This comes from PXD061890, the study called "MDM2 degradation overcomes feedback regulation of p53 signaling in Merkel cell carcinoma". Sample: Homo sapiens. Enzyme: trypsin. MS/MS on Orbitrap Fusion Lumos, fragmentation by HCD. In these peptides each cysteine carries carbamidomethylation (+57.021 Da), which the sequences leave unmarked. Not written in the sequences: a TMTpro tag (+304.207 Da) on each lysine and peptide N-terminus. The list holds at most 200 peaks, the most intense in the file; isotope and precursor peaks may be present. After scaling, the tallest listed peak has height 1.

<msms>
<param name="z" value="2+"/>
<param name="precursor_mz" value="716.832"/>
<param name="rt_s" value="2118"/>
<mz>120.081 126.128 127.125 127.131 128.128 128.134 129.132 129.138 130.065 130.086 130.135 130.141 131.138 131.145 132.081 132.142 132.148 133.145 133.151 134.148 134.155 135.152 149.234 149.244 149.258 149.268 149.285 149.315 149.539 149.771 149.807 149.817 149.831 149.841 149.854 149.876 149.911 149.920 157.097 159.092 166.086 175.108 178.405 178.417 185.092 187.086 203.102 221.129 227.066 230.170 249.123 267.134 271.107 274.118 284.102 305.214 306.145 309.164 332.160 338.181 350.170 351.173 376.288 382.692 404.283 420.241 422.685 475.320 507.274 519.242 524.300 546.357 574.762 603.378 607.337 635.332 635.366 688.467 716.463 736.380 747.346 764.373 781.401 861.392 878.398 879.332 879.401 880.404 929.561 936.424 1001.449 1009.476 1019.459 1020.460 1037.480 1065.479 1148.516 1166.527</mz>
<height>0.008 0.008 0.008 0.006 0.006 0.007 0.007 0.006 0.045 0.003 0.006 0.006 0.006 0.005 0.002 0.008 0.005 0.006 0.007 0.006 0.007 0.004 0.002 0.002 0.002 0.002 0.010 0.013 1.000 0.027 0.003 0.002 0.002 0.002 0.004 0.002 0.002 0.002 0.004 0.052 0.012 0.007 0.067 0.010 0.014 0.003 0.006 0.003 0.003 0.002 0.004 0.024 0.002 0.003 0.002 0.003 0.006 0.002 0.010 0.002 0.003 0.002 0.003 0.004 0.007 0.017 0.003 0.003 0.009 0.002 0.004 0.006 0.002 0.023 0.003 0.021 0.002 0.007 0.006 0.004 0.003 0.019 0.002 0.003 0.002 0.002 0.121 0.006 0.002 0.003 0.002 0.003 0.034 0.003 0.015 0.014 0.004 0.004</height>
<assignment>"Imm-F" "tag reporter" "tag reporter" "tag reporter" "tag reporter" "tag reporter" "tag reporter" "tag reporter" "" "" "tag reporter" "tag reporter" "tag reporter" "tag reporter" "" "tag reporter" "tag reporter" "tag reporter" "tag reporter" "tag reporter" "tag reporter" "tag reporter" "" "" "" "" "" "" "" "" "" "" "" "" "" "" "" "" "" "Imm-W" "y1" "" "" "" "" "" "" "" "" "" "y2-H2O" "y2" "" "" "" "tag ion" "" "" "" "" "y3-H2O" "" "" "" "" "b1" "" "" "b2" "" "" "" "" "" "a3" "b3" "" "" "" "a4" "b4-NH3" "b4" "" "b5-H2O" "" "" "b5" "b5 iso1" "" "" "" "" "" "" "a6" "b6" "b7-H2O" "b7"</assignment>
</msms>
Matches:
1) DSQEDWTTF - high
Modifications: only the fixed ones | Elemental formula: C57[13C]7H90N12[15N]2O23 | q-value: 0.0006 | Organism: Homo sapiens